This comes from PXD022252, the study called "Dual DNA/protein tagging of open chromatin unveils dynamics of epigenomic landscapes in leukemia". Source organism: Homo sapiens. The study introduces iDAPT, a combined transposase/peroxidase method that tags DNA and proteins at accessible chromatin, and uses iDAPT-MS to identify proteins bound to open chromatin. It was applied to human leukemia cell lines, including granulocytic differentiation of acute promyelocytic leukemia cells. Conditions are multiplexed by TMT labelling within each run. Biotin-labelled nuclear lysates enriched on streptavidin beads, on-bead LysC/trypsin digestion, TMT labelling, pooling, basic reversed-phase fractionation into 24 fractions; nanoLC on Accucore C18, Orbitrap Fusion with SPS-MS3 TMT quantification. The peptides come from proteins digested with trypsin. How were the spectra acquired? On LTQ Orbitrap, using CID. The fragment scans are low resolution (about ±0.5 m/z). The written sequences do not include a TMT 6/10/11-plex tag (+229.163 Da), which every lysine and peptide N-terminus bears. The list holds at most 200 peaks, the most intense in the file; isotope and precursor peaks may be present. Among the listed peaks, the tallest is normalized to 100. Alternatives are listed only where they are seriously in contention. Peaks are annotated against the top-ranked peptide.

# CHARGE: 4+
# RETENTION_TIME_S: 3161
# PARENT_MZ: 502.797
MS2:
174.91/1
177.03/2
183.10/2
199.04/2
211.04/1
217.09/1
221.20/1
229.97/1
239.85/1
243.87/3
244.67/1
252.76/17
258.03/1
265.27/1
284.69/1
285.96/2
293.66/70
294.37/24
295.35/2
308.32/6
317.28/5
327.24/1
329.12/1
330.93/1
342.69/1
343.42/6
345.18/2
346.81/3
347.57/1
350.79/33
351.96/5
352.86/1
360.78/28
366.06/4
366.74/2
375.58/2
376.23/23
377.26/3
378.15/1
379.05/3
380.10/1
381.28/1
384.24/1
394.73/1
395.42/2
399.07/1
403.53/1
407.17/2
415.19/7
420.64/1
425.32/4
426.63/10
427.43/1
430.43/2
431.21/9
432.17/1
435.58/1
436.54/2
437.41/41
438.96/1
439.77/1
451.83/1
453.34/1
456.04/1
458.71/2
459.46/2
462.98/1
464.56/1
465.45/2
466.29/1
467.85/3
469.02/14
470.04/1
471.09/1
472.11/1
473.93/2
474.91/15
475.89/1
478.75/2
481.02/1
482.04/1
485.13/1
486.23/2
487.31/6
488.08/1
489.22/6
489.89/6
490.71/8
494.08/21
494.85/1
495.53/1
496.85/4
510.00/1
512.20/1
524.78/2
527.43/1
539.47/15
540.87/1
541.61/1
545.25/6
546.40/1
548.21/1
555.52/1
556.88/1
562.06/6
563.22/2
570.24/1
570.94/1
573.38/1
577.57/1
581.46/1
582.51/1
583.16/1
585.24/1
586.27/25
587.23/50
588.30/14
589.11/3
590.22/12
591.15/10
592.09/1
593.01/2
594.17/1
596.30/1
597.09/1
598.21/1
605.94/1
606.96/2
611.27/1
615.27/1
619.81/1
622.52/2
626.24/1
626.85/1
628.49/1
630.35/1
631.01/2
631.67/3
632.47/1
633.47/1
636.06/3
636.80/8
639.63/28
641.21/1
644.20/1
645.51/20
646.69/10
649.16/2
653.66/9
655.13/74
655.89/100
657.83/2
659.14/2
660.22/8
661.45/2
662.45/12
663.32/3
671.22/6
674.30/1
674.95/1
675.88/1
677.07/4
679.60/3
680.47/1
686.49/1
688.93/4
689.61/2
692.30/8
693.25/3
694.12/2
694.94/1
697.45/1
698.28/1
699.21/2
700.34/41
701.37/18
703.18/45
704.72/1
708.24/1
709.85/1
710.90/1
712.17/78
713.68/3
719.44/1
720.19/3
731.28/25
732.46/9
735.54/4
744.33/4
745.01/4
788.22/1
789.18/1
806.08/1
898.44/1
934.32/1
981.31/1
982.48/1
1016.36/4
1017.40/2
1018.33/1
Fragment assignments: y3++ = 293.66, y1 = 376.23, y1 13C = 377.26, y2 = 489.22, y7++ = 496.85, y3 = 586.27, y10++ = 639.63, b4 = 660.22, b11++ = 662.45, b12++ = 712.17, b5 = 731.28, b5 13C = 732.46, b8 = 1016.36, b8 13C = 1017.40
Leading candidate: ETEAAPTSPPIVPLK
ID confidence: 99%
PTMs: only the fixed ones
Formula: C86[13C]8H156N18[15N]2O27
Calculated monoisotopic mass: 2007.1658 Da
Explained intensity: 24%
Bond coverage: 7 of 14
Source protein: KAT8 regulatory NSL complex subunit 1 (KANSL1, Q7Z3B3)
Taxon: Homo sapiens
Precursor neutral mass: 2007.159 Da
Order not shown by the fragments: E1-A4, P6-S8, P9-I11